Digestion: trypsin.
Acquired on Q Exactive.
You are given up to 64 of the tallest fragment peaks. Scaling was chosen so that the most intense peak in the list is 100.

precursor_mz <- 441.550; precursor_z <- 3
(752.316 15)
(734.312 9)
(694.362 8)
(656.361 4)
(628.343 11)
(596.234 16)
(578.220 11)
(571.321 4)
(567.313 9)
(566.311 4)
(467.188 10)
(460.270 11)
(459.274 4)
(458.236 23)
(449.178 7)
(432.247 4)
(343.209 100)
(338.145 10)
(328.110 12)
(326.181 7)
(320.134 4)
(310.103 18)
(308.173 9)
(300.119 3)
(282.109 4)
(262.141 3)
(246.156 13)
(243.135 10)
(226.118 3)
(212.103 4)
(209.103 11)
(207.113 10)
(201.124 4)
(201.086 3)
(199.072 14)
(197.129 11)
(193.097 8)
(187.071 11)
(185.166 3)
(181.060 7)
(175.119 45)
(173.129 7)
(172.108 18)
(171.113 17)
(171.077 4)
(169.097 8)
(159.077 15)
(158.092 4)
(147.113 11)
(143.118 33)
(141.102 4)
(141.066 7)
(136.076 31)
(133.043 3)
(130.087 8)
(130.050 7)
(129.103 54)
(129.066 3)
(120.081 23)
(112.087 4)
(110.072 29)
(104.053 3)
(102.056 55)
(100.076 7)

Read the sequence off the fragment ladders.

Precursor record: m/z 441.550 | charge 3+ | neutral mass 1321.628 Da.

y ions: C-terminus first, starting mass water plus a proton (19.018):
y1 175.119: +156.101 = R
y2 246.156: +71.037 = A
y3 343.209: +97.053 = P
y4 458.236: +115.027 = D
y5 571.321: +113.085 = L/I
y6 628.343: +57.022 = G
What is left from the last y ion to MH+: 694.29 = a gap that this step does not resolve

b ladder (N-terminus first), start = proton (1.007):
b2 201.086: +200.079 = a mass that would fit A + E
b3 338.145: +137.059 = H
b4 467.188: +129.043 = E
b5 596.234: +129.046 = E
b? 752.316: +156.082 = a mass that would fit R, or G + V

From b 596.234, y 628.343 and the neutral mass: 99.07 = V

Sequence with mass gaps: [200.079 Da]HEEVGLDPAR. Leu and Ile weigh the same, so both are written L.

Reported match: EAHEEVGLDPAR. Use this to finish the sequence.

- EA: calculated 200.080, observed 200.079
Peptide mass: 1321.626 Da (calculated).

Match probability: 99%
Marked peaks: [(343.209, "y3"), (102.056, "a1"), (175.119, "y1"), (143.118, "internal GL-CO"), (110.072, "immonium H"), (458.236, "y4"), (172.108, "y3^2"), (171.113, "internal GL"), (596.234, "b5"), (752.316, "b7"), (246.156, "y2"), (209.103, "internal AH"), (628.343, "y6"), (578.220, "b5-H2O"), (338.145, "b3"), (467.188, "b4"), (734.312, "b7-H2O"), (169.097, "internal PA"), (326.181, "y3-NH3"), (449.178, "b4-H2O"), (571.321, "y5"), (320.134, "b3-H2O"), (141.102, "internal PA-CO"), (112.087, "immonium R-NH3"), (158.092, "y1-NH3"), (201.086, "b2")]